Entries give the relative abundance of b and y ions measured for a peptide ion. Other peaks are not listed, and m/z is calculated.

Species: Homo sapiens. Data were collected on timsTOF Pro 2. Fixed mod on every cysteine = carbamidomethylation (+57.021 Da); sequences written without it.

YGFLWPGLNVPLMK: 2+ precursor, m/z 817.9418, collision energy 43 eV
```text
221.092/40 (b2)
278.153/33 (y2)
368.160/43 (b3)
481.245/33 (b4)
488.290/21 (y4)
587.359/17 (y5)
667.324/41 (b5)
701.401/25 (y6)
764.377/35 (b6)
814.486/27 (y7)
821.398/21 (b7)
871.507/19 (y8)
934.482/9 (b8)
968.560/100 (y9)
1147.594/26 (b10)
1154.639/23 (y10)
1267.723/9 (y11)
1471.813/26 (y13)
```

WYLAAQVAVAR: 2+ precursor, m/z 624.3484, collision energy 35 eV
```text
246.156/59 (y2)
350.150/45 (b2)
416.262/58 (y4)
463.234/68 (b3)
515.330/42 (y5)
534.271/47 (b4)
605.308/38 (b5)
643.389/100 (y6)
714.426/6 (y7)
785.463/75 (y8)
832.435/5 (b7)
898.547/32 (y9)
1061.610/56 (y10)
```

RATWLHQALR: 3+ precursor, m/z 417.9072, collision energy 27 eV
```text
329.193/55 (b3)
359.240/44 (y3)
487.299/57 (y4)
515.273/50 (b4)
624.358/18 (y5)
628.357/100 (b5)
765.415/23 (b6)
```

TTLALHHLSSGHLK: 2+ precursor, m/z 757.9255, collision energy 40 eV
```text
316.187/100 (b3)
387.224/89 (b4)
454.277/12 (y4)
541.309/99 (y5)
637.367/95 (b6)
774.426/36 (b7)
878.484/84 (y8)
1015.543/73 (y9)
```

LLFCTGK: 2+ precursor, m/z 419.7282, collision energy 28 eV
```text
305.182/52 (y3)
465.213/32 (y4)
612.281/73 (y5)
635.322/43 (b5)
725.365/100 (y6)
```

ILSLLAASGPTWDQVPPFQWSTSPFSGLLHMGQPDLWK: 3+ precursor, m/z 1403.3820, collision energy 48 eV
```text
561.303/63 (y4)
611.413/79 (b6)
658.356/71 (y5)
682.450/70 (b7)
826.503/70 (b9)
843.436/10 (y7)
1094.038/81 (y19(2+))
1328.655/100 (y23(2+))
1378.189/48 (y24(2+))
```

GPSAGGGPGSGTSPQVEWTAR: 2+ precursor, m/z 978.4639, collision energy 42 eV
```text
347.204/55 (y3)
484.215/78 (b7)
533.283/87 (y4)
638.289/45 (b9)
662.326/83 (y5)
725.321/95 (b10)
761.394/72 (y6)
782.343/92 (b11)
883.390/23 (b12)
970.422/41 (b13)
986.505/97 (y8)
1073.537/100 (y9)
1195.534/57 (b15)
1231.607/58 (y11)
1294.602/54 (b16)
1318.639/51 (y12)
1423.645/92 (b17)
1472.713/32 (y14)
```

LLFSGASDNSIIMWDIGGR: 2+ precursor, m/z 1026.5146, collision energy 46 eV
```text
289.162/53 (y3)
374.244/33 (b3)
402.246/55 (y4)
461.276/35 (b4)
517.273/100 (y5)
518.297/28 (b5)
589.334/35 (b6)
676.366/26 (b7)
703.352/43 (y6)
791.393/29 (b8)
834.393/55 (y7)
905.436/14 (b9)
947.477/67 (y8)
992.468/24 (b10)
1060.561/26 (y9)
1105.552/21 (b11)
1147.593/20 (y10)
1218.636/21 (b12)
1261.636/10 (y11)
1349.677/24 (b13)
1376.663/29 (y12)
1463.695/25 (y13)
1591.753/23 (y15)
1678.785/21 (y16)
```

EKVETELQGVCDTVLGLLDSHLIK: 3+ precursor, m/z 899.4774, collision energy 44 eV
```text
258.145/17 (b2)
260.197/11 (y2)
357.213/10 (b3)
373.281/11 (y3)
415.219/25 (b7(2+))
469.787/15 (y8(2+))
479.248/13 (b8(2+))
486.256/5 (b4)
498.298/15 (y9(2+))
510.340/29 (y4)
554.840/27 (y10(2+))
557.293/17 (b10(2+))
587.304/14 (b5)
597.372/38 (y5)
604.374/9 (y11(2+))
637.308/16 (b11(2+))
654.898/11 (y12(2+))
694.822/25 (b12(2+))
712.399/43 (y6)
712.411/11 (y13(2+))
716.346/16 (b6)
745.346/23 (b13(2+))
792.427/19 (y14(2+))
794.880/42 (b14(2+))
825.483/29 (y7)
829.430/9 (b7)
841.961/4 (y15(2+))
851.422/7 (b15(2+))
870.472/30 (y16(2+))
879.933/14 (b16(2+))
934.501/34 (y17(2+))
936.475/12 (b17(2+))
938.567/41 (y8)
957.489/21 (b8)
991.043/18 (y18(2+))
993.017/5 (b18(2+))
995.588/100 (y9)
1014.510/13 (b9)
1050.530/9 (b19(2+))
1055.564/8 (y19(2+))
1094.046/3 (b20(2+))
1106.088/19 (y20(2+))
1108.672/54 (y10)
1113.579/41 (b10)
1162.576/12 (b21(2+))
1170.609/21 (y21(2+))
1207.741/13 (y11)
1219.118/10 (b22(2+))
1220.144/16 (y22(2+))
1273.609/16 (b11)
1275.660/11 (b23(2+))
1284.191/2 (y23(2+))
1308.789/10 (y12)
1388.636/6 (b12)
1423.816/8 (y13)
1489.684/6 (b13)
1583.846/5 (y14)
1588.752/3 (b14)
```

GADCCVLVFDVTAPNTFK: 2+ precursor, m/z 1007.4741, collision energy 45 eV
```text
404.123/100 (b4)
564.154/86 (b5)
606.325/99 (y5)
663.223/80 (b6)
677.362/58 (y6)
776.307/75 (b7)
778.409/31 (y7)
875.375/44 (b8)
877.478/40 (y8)
992.505/58 (y9)
1022.443/34 (b9)
1137.470/42 (b10)
1139.573/64 (y10)
1236.539/29 (b11)
1238.642/39 (y11)
1351.726/39 (y12)
1408.624/38 (b13)
1450.794/42 (y13)
```

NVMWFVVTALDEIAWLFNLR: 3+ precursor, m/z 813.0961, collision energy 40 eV
```text
531.238/56 (b4)
549.314/100 (y4)
662.398/46 (y5)
678.307/25 (b5)
777.375/16 (b6)
848.478/24 (y6)
876.444/39 (b7)
919.515/35 (y7)
1161.613/43 (b10)
1161.641/26 (y9)
1561.837/6 (y13)
```

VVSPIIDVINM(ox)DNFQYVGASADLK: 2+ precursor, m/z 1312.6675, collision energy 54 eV
```text
496.313/56 (b5)
604.330/7 (y6)
609.397/78 (b6)
661.352/60 (y7)
724.424/34 (b7)
823.492/44 (b8)
936.576/52 (b9)
1050.619/44 (b10)
1051.542/47 (y10)
1312.653/100 (y12)
1312.682/63 (b12)
```

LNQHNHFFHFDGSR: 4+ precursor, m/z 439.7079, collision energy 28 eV
```text
319.172/44 (y3)
359.667/69 (y6(2+))
434.199/22 (y4)
506.735/78 (y8(2+))
575.265/59 (y9(2+))
581.268/100 (y5)
588.278/5 (b9(2+))
632.286/87 (y10(2+))
700.816/80 (y11(2+))
718.327/70 (y6)
719.326/49 (b11(2+))
744.354/12 (b6)
764.845/5 (y12(2+))
865.395/29 (y7)
891.422/53 (b7)
1012.464/27 (y8)
1149.522/29 (y9)
```